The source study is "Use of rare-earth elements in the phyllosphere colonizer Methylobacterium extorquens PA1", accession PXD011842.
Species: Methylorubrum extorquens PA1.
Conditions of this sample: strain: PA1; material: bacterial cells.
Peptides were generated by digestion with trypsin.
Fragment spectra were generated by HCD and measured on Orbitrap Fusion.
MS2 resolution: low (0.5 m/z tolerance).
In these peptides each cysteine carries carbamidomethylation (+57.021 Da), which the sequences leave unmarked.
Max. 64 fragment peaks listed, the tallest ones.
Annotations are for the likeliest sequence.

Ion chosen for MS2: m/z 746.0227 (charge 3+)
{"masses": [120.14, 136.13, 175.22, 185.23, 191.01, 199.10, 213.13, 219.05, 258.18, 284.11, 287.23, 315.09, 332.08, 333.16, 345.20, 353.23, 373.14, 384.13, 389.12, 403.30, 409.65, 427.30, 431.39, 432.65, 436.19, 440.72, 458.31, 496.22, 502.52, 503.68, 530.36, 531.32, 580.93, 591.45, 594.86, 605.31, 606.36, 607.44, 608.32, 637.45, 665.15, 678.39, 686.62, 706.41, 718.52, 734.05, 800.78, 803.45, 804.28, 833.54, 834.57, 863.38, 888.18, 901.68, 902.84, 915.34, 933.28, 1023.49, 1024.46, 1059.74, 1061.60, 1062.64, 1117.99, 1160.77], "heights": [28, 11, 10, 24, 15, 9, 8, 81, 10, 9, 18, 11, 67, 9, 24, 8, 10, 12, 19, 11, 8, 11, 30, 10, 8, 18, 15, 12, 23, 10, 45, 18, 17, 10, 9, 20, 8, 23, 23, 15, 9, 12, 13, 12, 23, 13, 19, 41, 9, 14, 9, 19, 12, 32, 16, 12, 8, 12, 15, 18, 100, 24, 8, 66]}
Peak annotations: 175.22 -> y1+ +R; 345.20 -> y3+ +GL; 458.31 -> y4+ +L; 605.31 -> y5+ +F; 718.52 -> y6+ +I; 833.54 -> y7+ +D; 530.36 -> y9++ +PE; 607.44 -> y11++ +PG; 678.39 -> b5+; 863.38 -> b7+ +AN; 1023.49 -> b8+ +C; 120.14 -> imm. F; 136.13 -> imm. Y; 606.36 -> y5+ 13C; 834.57 -> y7+ 13C
Candidate: TYEHFANCPGPEDIFLGLR
Reliability: secure
PTMs: only the fixed ones | Chemical formula: C101H146N26O30S | Precursor error: +2.0 ppm | Matched intensity: 22% | Bonds covered: 10 of 18 | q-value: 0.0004 | Measured neutral mass: 2235.046 Da